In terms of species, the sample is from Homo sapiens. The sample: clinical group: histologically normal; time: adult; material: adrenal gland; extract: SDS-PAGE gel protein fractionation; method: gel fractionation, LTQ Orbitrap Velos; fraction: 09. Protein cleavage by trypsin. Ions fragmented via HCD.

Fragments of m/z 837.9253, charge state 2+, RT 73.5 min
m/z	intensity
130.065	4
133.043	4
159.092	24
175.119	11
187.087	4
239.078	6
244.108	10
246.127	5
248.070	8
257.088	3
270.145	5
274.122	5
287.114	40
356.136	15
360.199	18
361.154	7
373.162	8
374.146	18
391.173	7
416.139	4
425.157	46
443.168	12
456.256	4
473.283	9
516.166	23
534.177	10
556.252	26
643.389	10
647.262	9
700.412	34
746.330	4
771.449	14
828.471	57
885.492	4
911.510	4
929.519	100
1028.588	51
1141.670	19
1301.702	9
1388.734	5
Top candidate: [Carbamyl]-GWSC[Carbamidomethyl]LVTGAGGLLGQR [0.99]
Explained intensity: 79% | Bond coverage: 12 of 15 | Precursor neutral mass: 1673.836 Da | Stretches of unproven order: G1-W2, G11-L12, G14-Q15
Matched peaks:
- 175.119: y1
- 360.199: y3
- 473.283: y4
- 643.389: y6
- 700.412: y7
- 771.449: y8
- 828.471: y9
- 929.519: y10
- 1028.588: y11
- 1141.670: y12
- 1301.702: y13
- 1388.734: y14
- 287.114: b2
- 374.146: b3
- 534.177: b4
- 647.262: b5
- 746.330: b6
- 456.256: y4-NH3
- 911.510: y10-H2O
- 356.136: b3-H2O
- 516.166: b4-H2O
- 246.127: internal C[Carbamidomethyl]L-CO
- 248.070: internal SC[Carbamidomethyl]
- 274.122: internal C[Carbamidomethyl]L
- 361.154: internal SC[Carbamidomethyl]L
- 133.043: Imm-C(cam)
- 159.092: Imm-W